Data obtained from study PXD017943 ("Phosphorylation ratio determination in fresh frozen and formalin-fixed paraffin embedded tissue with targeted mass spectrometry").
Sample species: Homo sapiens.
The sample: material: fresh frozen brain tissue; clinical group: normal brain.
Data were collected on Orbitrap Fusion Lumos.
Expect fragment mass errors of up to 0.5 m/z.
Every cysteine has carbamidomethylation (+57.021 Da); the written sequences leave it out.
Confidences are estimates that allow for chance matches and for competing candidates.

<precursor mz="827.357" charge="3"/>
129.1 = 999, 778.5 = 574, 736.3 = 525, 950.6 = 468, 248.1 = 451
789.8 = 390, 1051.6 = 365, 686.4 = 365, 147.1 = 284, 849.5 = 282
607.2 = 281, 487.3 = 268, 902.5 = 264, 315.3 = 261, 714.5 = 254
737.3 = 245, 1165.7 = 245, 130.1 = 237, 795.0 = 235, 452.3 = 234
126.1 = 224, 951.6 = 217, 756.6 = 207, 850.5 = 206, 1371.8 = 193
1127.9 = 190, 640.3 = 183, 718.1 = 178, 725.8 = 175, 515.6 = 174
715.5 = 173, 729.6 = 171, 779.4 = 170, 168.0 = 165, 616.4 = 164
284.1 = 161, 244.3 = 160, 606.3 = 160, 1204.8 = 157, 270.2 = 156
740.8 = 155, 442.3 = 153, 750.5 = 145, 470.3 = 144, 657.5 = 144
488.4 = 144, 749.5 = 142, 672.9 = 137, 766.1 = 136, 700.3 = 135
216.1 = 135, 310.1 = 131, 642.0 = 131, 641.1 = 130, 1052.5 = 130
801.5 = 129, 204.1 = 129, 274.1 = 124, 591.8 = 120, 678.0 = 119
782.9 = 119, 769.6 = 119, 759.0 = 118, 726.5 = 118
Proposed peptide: KSDGVKES[Phospho]SESTNTTIEDEDTK
Confidence in the match: 0.30
Other candidates: KSDGVKESS[Phospho]ESTNTTIEDEDTK, probability 0.30; KSDGVKESSES[Phospho]TNTTIEDEDTK, probability 0.30; KSDGVKESSEST[Phospho]NTTIEDEDTK, probability 0.10
The site of the modification is ambiguous.
Protein match: Calcium/calmodulin-dependent protein kinase type II subunit alpha (CAMK2A, Q9UQM7)
Location: 323-344
Peak annotations under the best match: 129.1 = y1-H2O, 147.1 = y1, 216.1 = b2, 244.3 = b5++, 248.1 = y2, 470.3 = b5-NH3, 487.3 = b5, 515.6 = b10-H3PO4++, 607.2 = y5, 726.5 = b7-H2O, 736.3 = y6, 737.3 = y6 M+1, 766.1 = b14++, 795.0 = precursor-H3PO4+++, 849.5 = y7, 950.6 = y8, 951.6 = y8 M+1, 1051.6 = y9, 1052.5 = y9 M+1, 1165.7 = y10